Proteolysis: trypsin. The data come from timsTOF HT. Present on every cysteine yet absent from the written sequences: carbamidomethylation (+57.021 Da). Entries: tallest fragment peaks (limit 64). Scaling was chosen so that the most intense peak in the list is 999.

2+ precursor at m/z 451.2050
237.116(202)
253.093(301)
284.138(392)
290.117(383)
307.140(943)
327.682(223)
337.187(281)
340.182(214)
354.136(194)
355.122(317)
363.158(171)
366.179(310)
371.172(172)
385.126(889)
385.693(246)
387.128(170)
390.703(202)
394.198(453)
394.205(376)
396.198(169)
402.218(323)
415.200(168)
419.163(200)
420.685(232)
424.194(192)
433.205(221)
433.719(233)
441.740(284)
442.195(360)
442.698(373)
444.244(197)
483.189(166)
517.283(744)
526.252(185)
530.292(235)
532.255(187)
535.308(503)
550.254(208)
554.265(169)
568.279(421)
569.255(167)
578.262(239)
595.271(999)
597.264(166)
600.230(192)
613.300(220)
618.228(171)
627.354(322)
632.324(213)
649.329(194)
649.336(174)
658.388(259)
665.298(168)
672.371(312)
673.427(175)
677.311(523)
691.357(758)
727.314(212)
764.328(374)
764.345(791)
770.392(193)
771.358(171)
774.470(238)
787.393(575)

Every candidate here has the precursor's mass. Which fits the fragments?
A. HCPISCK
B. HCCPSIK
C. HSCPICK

C, that is, HSCPICK. Matched ions (b and y): 3 for A, 1 for B and 6 for C.

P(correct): 90%
Peak labels:
- y2-17, 290.117
- y2, 307.140
- CPI internal, 371.172
- b3, 385.126
- y3-18, 402.218
- p-18(2+), 442.195
- p-17(2+), 442.698
- y4, 517.283
- b5, 595.271
- y5, 677.311
- y6, 764.345